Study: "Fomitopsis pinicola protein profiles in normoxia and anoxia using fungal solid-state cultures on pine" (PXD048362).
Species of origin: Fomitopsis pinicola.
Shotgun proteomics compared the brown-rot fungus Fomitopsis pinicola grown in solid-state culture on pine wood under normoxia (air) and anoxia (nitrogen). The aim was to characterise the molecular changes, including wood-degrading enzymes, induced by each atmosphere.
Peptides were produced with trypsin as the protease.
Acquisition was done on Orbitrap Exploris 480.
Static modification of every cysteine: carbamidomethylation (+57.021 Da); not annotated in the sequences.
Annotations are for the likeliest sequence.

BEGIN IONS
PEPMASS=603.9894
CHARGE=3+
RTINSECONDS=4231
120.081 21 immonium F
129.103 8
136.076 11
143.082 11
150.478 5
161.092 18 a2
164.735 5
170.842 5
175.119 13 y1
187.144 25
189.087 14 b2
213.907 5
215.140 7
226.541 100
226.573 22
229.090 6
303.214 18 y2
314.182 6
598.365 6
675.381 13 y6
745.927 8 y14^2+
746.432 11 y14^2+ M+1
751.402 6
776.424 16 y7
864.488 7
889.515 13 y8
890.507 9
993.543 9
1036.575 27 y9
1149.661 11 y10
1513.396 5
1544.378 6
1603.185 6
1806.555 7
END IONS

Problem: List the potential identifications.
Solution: STMGGNLLFLTGTVDKR (confidence 99%)

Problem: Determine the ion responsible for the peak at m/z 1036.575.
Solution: That peak, m/z 1036.575, is y9: the last 9 residues (FLTGTVDKR), charge 1+.